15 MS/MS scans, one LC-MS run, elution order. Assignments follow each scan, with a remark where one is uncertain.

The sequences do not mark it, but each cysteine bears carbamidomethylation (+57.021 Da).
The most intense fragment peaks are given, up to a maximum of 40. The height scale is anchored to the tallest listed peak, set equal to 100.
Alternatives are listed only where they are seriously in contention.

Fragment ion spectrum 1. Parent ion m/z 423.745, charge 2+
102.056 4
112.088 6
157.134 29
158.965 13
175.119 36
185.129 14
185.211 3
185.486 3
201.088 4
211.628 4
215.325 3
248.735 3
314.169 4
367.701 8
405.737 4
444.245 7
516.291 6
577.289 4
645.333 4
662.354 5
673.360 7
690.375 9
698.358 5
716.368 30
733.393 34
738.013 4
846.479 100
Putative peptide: LAETTRR (0.75) or other (0.25)
Peak assignments: {"846.479": "prec", "175.119": "y1", "733.393": "y6", "716.368": "y6-NH3", "157.134": "a2", "185.129": "b2", "516.291": "y4-NH3", "112.088": "imm R-NH3", "662.354": "y5", "645.333": "y5-NH3", "201.088": "int AE", "102.056": "imm E", "314.169": "b3"}

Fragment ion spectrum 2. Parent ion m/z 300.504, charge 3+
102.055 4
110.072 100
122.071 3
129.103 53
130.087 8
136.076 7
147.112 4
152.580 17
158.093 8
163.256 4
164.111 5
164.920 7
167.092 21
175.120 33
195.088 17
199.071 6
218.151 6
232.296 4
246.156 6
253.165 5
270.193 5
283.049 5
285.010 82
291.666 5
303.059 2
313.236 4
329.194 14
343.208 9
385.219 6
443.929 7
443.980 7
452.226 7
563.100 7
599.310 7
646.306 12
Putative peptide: unknown

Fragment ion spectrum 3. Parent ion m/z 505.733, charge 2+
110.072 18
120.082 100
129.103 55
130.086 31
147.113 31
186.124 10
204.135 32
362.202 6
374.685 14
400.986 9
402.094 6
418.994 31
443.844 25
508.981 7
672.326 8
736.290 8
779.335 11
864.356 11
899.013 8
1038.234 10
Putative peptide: FDDRDSAGK (0.95)
Intensity explained: 69%
Peak assignments: {"120.082": "imm F", "129.103": "y1-H2O", "204.135": "y2", "130.086": "y1-NH3", "147.113": "y1", "374.685": "y7^2", "864.356": "b8", "186.124": "y2-H2O", "736.290": "b6", "362.202": "y4"}

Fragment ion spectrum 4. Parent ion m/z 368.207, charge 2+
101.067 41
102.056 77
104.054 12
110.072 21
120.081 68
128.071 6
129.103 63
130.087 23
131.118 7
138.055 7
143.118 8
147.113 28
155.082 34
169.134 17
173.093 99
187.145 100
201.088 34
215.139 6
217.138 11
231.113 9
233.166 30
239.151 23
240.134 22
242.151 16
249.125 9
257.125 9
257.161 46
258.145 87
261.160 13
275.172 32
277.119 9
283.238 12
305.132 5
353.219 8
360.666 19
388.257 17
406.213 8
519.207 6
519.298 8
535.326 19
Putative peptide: unassigned

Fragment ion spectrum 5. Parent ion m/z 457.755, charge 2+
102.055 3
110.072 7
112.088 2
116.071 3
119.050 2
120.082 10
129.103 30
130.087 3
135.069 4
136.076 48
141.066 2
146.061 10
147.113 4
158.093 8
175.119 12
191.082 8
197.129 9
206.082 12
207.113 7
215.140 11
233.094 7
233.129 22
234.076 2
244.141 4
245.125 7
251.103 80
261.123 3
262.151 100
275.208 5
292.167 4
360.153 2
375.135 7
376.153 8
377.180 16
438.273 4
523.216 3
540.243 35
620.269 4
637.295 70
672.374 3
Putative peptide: ELSFYKK (0.55) or other (0.45)
Peak assignments: {"136.076": "imm Y", "129.103": "y1-H2O", "215.140": "a2", "120.082": "imm F", "275.208": "y2", "438.273": "y3", "147.113": "y1", "130.087": "y1-NH3", "672.374": "y5", "102.055": "a1"}
Likely interfering peptide: DYPYDSR/2 at m/z 458.20, with y1 175.119, y2 262.151, b3 376.153, y3 377.180, y4 540.243, y5 637.295

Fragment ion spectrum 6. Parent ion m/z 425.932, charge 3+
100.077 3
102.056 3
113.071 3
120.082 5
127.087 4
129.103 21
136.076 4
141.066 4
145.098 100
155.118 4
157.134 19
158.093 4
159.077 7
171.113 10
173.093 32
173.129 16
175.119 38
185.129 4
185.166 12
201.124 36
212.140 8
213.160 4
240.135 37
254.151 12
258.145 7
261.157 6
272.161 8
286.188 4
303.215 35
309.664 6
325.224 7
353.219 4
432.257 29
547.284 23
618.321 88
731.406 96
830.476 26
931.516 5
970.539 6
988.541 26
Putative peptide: unknown
Seems to contain ions of: TAIGTVIADEKR/3 at m/z 425.24, with b2 173.093, y1 175.119, y2 303.215, y3 432.257, y4 547.284, y5 618.321, y6 731.406, y7 830.476, y8 931.516, y9 988.541

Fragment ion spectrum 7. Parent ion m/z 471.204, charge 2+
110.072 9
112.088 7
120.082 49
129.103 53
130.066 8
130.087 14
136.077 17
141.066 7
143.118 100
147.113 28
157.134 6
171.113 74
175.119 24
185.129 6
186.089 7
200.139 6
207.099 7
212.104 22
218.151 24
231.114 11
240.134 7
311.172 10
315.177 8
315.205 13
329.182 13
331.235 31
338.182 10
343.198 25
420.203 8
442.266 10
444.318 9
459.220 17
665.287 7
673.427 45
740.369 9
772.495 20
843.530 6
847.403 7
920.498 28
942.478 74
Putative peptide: EFNMMNR (0.45) or other (0.55)
Peak assignments: {"120.082": "imm F", "175.119": "y1", "420.203": "y3", "665.287": "y5", "112.088": "imm R-NH3"}
Likely interfering peptide: VAVGTAIIAK/2 at m/z 471.80, with y1 147.113, b2 171.113, y2 218.151, y3 331.235, y4 444.318, y7 673.427, y8 772.495, y9 843.530

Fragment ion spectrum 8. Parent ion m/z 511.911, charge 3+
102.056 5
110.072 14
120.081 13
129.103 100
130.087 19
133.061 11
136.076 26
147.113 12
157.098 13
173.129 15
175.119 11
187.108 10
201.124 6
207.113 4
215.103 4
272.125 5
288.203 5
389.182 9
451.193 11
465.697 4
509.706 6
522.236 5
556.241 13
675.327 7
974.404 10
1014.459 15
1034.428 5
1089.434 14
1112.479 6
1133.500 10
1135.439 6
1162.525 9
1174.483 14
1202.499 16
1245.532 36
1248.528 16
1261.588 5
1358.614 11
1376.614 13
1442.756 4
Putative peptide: unassigned

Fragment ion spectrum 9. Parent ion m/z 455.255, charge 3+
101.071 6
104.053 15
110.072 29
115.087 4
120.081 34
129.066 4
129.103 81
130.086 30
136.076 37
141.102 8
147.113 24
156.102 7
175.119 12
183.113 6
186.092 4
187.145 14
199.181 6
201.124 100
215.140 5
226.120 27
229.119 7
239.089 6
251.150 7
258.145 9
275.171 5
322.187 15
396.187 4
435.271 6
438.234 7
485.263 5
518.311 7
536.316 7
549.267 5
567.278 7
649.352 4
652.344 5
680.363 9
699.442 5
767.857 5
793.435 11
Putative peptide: DLVDKLIEYQK (0.99)
Intensity explained: 55%
Peak assignments: {"201.124": "a2", "129.103": "y1-H2O", "136.076": "imm Y", "130.086": "y1-NH3", "147.113": "y1", "258.145": "y2-NH3", "680.363": "y5", "567.278": "y4", "438.234": "y3", "229.119": "b2", "101.071": "imm Q", "275.171": "y2", "549.267": "y4-H2O"}

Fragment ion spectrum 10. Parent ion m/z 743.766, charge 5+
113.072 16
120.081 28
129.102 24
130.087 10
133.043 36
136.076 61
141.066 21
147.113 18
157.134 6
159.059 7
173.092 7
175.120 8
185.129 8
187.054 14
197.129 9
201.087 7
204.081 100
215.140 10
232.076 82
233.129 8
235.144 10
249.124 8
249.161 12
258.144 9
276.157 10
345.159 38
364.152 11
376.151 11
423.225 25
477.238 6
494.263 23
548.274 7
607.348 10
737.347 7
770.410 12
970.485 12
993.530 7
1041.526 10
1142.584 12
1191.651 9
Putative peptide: no confident match
Seems to contain ions of: CALTAAEYLAFEK/2 at m/z 743.87, with y1 147.113, b2 232.076, y2 276.157, b3 345.159, y3 423.225, y4 494.263, y5 607.348, y6 770.410, y8 970.485, y9 1041.526

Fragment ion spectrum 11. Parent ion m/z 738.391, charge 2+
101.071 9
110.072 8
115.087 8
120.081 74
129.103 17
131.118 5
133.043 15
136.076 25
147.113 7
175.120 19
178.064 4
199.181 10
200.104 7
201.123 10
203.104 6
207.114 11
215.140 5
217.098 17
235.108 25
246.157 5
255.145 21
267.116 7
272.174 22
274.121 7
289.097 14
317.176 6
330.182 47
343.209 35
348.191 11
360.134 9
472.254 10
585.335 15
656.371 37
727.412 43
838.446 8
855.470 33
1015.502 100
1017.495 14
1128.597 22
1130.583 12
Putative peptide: unknown

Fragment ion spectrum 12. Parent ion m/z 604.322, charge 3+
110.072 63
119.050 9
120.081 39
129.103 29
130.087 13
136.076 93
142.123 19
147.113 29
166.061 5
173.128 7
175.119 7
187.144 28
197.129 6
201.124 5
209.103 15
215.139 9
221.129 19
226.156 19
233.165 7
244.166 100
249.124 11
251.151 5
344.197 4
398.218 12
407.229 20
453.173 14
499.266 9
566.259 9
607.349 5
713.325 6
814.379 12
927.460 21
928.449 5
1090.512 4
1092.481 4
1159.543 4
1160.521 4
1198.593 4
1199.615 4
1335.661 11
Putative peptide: none found
Seems to contain ions of: ITFIHAEDLYSLYPK/3 at m/z 603.99, with y1 147.113, b2 215.139, y2 244.166, y3 407.229, y5 607.349, b8 927.460, y10 1198.593, y11 1335.661

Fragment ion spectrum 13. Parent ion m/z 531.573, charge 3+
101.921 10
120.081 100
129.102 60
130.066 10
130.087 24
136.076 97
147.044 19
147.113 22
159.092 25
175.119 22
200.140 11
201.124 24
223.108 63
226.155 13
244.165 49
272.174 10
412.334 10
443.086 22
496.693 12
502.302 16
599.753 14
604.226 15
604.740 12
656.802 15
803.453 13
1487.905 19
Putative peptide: unknown

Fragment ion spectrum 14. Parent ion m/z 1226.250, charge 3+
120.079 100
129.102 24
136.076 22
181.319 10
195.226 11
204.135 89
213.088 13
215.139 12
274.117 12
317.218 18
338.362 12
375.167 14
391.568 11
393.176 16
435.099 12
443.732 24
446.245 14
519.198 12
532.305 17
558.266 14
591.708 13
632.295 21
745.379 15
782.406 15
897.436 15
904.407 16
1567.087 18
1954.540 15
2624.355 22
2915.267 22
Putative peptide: GSFTLDPDASPEYELLGFQAVAEDAGVDSYNTIGK (0.60) or other (0.40)
Peak assignments: {"120.079": "imm F", "204.135": "y2", "129.102": "y1-H2O", "136.076": "imm Y", "632.295": "int PEYEL", "317.218": "y3", "532.305": "y5", "904.407": "b9", "393.176": "b4", "782.406": "y7", "897.436": "y8", "745.379": "int PEYELL", "375.167": "b4-H2O", "213.088": "int DP", "215.139": "int TL", "274.117": "b3-H2O"}

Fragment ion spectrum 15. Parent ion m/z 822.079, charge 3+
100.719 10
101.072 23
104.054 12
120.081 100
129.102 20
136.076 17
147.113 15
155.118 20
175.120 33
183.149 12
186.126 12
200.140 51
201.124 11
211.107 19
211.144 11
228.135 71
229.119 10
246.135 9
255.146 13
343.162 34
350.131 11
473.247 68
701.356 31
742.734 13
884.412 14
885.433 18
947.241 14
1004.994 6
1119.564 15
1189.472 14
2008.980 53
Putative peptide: unassigned

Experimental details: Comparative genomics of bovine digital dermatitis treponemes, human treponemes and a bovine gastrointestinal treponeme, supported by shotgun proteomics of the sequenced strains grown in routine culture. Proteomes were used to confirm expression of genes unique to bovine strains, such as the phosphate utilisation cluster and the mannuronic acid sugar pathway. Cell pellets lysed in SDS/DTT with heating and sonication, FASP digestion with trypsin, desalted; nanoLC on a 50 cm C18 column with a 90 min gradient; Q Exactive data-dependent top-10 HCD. Conditions of this sample: material: cell pellet. Digestion was done with trypsin. Mass spectrometer: Q Exactive.